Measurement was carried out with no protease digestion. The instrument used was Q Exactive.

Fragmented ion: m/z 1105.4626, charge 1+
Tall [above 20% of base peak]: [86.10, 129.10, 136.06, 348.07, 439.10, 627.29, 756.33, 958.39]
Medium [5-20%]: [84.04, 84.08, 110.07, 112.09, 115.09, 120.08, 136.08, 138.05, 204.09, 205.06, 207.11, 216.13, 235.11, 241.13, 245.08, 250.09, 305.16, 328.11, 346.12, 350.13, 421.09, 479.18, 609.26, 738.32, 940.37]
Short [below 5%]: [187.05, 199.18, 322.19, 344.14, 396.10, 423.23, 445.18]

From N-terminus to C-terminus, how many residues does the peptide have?
9 residues in total.

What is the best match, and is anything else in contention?
SFDETCTRF
Chance of being right: 0.99

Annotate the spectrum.
756.33 -> y6+; 627.29 -> y5+; 350.13 -> b3+; 207.11 -> a2+; 235.11 -> b2+; 120.08 -> Imm-F; 346.12 -> int. DET; 328.11 -> int. DET-H2O; 112.09 -> Imm-R-NH3; 940.37 -> b8+; 479.18 -> b4+; 738.32 -> y6-H2O+; 84.04 -> Imm-E-H2O; 322.19 -> y2+; 423.23 -> y3+

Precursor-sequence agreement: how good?
Taking 1105.4619 as the calculated m/z, the error equals +0.6 ppm.

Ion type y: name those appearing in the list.
y2, y3, y5 and y6.

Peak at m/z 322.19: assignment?
m/z 322.19, ion y2+, the last 2 residues (RF), charge 1+.

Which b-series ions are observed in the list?
b2, b3, b4 and b8.